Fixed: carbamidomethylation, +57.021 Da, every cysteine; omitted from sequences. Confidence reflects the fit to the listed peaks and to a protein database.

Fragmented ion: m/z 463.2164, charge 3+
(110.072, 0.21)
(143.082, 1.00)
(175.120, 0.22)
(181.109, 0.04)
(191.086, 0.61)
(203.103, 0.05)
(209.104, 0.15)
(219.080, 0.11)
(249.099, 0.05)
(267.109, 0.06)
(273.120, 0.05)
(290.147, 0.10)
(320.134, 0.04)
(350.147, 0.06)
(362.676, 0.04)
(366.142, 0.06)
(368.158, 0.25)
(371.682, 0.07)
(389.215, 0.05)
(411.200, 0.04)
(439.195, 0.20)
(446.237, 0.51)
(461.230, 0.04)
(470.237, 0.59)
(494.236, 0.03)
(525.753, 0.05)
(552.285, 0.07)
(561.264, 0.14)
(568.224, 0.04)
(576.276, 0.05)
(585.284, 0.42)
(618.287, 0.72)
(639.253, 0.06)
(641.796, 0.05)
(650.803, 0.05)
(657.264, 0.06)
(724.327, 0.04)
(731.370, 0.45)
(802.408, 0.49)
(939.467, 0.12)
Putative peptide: SMTEHALGDGVDR - 99%
Modifications: none; Molecular formula: C55H90N18O22S; Theoretical neutral mass: 1386.6198 Da; Matched intensity: 81%; Protein: Protein Smaug homolog 1 (SAMD4A, Q9UPU9); Protein positions: 702-714; Taxon: Homo sapiens; Order taken from the database: T3-E4
Assignments:
110.072,imm. H
175.120,y1
181.109,HA-CO internal
191.086,a2
209.104,HA internal
219.080,b2
249.099,EH-H2O internal
267.109,EH internal
273.120,y2-NH3
290.147,y2
350.147,TEH-H2O internal
368.158,TEH internal
389.215,y3
439.195,TEHA internal
446.237,y4
461.230,y9-H2O²⁺
470.237,y9²⁺
525.753,y10-H2O²⁺
561.264,y5
568.224,b5-H2O
576.276,y11-H2O²⁺
585.284,y11²⁺
618.287,y6
639.253,b6-H2O
641.796,y12-H2O²⁺
650.803,y12²⁺
657.264,b6
731.370,y7
802.408,y8
939.467,y9

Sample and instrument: The sample originates from Homo sapiens. The peptide ions were fragmented by HCD.